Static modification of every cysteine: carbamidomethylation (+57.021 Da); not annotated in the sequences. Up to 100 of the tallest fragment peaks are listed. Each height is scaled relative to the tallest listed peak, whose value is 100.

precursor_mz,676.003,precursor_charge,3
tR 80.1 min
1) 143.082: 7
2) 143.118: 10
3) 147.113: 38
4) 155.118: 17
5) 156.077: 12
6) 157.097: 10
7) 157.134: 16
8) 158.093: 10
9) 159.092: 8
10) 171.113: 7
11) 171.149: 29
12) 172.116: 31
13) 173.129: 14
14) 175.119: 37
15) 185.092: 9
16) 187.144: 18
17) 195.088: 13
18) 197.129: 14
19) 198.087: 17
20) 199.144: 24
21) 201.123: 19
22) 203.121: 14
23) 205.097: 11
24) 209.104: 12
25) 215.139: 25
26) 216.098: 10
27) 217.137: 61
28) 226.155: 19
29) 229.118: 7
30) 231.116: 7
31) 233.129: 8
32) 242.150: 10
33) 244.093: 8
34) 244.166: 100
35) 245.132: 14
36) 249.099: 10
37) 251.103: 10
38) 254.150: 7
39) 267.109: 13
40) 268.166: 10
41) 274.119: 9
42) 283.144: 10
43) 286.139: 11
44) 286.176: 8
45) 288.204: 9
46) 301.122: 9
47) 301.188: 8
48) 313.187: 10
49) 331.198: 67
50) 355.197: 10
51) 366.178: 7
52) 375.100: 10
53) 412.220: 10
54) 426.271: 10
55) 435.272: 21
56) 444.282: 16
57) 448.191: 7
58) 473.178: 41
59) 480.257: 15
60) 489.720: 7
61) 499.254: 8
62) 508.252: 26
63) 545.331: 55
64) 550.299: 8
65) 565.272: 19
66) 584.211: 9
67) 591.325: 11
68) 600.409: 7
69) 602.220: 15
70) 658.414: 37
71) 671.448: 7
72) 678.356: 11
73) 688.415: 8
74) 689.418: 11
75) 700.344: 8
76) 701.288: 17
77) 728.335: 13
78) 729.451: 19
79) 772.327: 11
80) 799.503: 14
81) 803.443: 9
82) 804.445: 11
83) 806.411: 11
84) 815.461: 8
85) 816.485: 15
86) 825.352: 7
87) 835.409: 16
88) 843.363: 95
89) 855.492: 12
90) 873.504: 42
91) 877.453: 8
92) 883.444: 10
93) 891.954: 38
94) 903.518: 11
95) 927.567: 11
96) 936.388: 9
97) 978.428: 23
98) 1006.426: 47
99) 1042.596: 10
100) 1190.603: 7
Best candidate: AAVEHGYDYFGSAITLSPK 50%; or AAVEHGYDYFGSALTLSPK 50%
These differ only by I and L, which have the same mass.
Measured neutral mass: 2024.987 Da
Fragment ions (best match): 147.113: y1, 244.166: y2, 331.198: y3, 444.282: y4, 545.331: y5, 658.414: y6, 729.451: y7, 816.485: y8, 873.504: y9, 143.082: b2, 242.150: b3, 508.252: b5, 565.272: b6, 728.335: b7, 843.363: b8, 1006.426: b9, 226.155: y2-H2O, 313.187: y3-H2O, 157.097: y3-H2O 2+, 426.271: y4-H2O, 855.492: y9-H2O, 825.352: b8-H2O, 480.257: a5, 700.344: a7, 978.428: a9, 198.087: int(GSA-H2O), 216.098: int(GSA), 268.166: int(AIT-H2O), 286.176: int(AIT), 366.178: int(VEH), 473.178: int(HGYD)

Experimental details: Sample from Staphylococcus aureus. Sample conditions: strain: SA191REV (sequence type 239); material: cells; medium: LB. Digested with trypsin. The peptides were measured on Q Exactive HF.